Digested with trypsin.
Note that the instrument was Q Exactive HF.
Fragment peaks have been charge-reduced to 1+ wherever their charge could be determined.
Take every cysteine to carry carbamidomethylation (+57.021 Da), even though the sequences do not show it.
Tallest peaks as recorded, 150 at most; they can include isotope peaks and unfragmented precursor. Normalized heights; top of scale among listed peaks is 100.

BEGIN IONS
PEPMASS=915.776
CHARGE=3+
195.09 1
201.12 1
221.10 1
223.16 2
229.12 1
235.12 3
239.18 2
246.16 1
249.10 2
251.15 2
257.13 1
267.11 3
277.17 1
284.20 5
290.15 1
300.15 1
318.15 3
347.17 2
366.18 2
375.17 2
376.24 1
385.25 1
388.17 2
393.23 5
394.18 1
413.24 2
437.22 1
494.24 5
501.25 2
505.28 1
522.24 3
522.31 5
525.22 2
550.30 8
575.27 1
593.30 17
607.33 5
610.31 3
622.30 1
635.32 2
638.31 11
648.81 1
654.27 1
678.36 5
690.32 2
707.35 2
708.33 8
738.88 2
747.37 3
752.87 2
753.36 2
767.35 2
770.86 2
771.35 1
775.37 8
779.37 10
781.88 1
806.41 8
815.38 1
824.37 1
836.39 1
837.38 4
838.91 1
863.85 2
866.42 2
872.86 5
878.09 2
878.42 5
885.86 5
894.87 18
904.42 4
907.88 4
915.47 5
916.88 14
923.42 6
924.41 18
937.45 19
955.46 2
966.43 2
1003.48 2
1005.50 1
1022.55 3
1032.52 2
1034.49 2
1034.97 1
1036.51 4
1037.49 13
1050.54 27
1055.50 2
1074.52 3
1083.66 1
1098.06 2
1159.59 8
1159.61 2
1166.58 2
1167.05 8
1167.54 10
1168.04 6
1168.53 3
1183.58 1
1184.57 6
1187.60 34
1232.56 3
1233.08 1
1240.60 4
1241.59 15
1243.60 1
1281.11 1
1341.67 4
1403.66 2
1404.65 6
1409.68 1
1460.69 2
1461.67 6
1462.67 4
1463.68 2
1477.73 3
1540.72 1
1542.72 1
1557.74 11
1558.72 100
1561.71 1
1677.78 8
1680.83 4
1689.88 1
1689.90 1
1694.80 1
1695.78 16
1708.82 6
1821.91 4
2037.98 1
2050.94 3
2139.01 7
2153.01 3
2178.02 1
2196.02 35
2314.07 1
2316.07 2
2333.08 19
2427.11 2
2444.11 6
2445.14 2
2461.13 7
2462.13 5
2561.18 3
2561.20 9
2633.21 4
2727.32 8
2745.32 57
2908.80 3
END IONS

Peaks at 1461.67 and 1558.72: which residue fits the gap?
Gap: 97.05 | Match: proline (P) | Residue mass: 97.05

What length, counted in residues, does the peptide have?
Residues: 25.

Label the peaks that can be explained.
246.16,y2 +AR
393.23,y3 +F
593.30,y5 +AE
708.33,y6 +N(deam)
837.38,y7 +E
924.41,y8 +S
1037.49,y9 +L
1184.57,y10 +F
1241.59,y11 +G
1404.65,y12 +Y
1461.67,y13 +G
1558.72,y14 +P
1695.78,y15 +H
1034.49,y18(2+) +QMI
2139.01,y19 +A
2196.02,y20 +G
2333.08,y21 +H
1167.05,y21(2+)
2561.18,y23 +VE
1281.11,y23(2+)
284.20,b3 +IAV
413.24,b4 +E
550.30,b5 +H
607.33,b6 +G
678.36,b7 +A
806.41,b8 +Q
937.45,b9 +M
1050.54,b10 +I
1187.60,b11 +H
1341.67,b13 +PG
752.87,b14(2+) +Y
1708.82,b16 +GF
1821.91,b17 +L
2037.98,b19 +SE
2153.01,b20 +N(deam)
690.32,y6-18
1540.72,y14-18
770.86,y14-18(2+)
771.35,y14-17(2+)
1677.78,y15-18
2050.94,y18-17
2178.02,y20-18
2316.07,y21-17
2444.11,y22-18
1032.52,b10-18
385.25,a4
1022.55,a10
1159.61,a11
1680.83,a16
2745.32,precursor
195.09,int HG
201.12,int LS
223.16,int IH-28
229.12,int VE
235.12,int HP
249.10,int EH-18
251.15,int IH
257.13,int GAQ
267.11,int EH
300.15,int AVE
318.15,int PGY
366.18,int VEH
375.17,int PGYG
388.17,int GAQM
394.18,int HGAQ
437.22,int AVEH
522.24,int PGYGF
635.32,int PGYGFL
1167.54,y21(2+)+i
1168.04,y21(2+)+2i
1462.67,y13+i

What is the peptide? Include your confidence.
IAVEHGAQMIHPGYGFLSEN(deam)AEFAR - high

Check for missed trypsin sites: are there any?
Zero missed sites.

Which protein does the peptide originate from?
Pyruvate carboxylase (SMACR_05967, A0A8S8ZUM7), residues 92 to 116.

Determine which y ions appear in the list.
y2, y3, y5, y6, y7, y8, y9, y10, y11, y12, y13, y14, y15, y18, y19, y20, y21 and y23.

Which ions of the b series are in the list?
b3, b4, b5, b6, b7, b8, b9, b10, b11, b13, b14, b16, b17, b19 and b20.